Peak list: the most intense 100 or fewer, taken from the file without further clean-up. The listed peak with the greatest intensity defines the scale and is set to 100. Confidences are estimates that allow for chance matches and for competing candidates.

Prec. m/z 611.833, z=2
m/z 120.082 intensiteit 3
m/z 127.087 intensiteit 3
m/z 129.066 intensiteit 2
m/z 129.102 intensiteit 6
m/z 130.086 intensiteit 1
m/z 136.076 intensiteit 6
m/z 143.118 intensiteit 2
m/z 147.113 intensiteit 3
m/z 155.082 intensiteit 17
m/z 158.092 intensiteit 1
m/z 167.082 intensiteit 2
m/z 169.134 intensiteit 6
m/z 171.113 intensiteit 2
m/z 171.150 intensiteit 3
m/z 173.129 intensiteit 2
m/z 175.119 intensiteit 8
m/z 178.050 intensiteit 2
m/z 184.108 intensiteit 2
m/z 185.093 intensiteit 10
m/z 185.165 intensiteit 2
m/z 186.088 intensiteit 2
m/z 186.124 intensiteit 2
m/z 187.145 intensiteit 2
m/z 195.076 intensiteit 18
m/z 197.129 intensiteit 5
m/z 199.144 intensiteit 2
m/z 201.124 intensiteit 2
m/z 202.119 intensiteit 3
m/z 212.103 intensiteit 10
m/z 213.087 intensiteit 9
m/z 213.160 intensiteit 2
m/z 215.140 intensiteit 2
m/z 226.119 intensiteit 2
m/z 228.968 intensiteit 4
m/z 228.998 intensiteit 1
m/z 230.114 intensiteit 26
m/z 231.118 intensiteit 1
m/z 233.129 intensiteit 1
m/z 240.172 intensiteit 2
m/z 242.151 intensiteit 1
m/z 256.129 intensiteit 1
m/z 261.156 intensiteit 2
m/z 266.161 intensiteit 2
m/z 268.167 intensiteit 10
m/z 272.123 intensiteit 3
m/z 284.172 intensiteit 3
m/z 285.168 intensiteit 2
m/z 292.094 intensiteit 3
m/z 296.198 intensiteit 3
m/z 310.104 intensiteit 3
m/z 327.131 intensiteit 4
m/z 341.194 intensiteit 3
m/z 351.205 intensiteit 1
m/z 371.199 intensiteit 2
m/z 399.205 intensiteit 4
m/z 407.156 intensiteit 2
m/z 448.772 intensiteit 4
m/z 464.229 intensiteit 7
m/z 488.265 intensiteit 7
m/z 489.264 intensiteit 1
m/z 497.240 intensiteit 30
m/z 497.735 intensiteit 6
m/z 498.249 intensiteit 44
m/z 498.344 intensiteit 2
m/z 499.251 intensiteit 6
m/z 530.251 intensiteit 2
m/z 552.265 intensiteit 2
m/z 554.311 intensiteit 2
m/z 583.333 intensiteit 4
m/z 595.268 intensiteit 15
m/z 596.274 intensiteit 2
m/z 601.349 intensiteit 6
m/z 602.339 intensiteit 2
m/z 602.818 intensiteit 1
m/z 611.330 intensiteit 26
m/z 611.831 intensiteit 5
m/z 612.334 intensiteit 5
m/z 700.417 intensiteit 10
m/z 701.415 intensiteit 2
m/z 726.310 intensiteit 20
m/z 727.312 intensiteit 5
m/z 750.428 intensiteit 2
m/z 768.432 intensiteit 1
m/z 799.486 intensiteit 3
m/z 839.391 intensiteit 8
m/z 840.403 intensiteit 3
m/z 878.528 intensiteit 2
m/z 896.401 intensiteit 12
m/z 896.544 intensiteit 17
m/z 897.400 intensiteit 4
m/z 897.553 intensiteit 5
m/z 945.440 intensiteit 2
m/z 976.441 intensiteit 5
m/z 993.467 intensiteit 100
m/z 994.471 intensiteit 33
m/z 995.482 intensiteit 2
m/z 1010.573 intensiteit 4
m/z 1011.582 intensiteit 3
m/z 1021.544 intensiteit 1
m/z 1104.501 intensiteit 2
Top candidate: DPNPVVIFGHK
Assignment confidence: 0.99
Modified residues: none | Intensity explained: 22% | Backbone bonds with an ion: 9 of 10 | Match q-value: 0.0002 | Observed mass: 1221.651 Da | Order taken from the database: D1-P2
Identified fragments:
120.082 → F immonium
129.102 → y1-H2O
130.086 → y1-NH3
147.113 → y1
185.093 → a2
195.076 → b2-H2O
213.087 → b2
266.161 → y2-H2O
284.172 → y2
296.198 → internal-PVV
310.104 → b3-NH3
327.131 → b3
341.194 → y3
407.156 → b4-NH3
448.772 → y8++
488.265 → y4
489.264 → y4 13C
601.349 → y5
611.831 → precursor++
612.334 → precursor++ 13C
700.417 → y6
701.415 → y6 13C
799.486 → y7
896.544 → y8
897.553 → y8 13C
1010.573 → y9
1011.582 → y9 13C

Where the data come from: Recorded for this sample: organism: Metallosphaera javensis and Candidatus Micrarchaeota ARM-1; material: whole cells; treatment: co-culture with symbiont ARM-1. The protease here was trypsin. Acquisition: HCD on Orbitrap Exploris 480.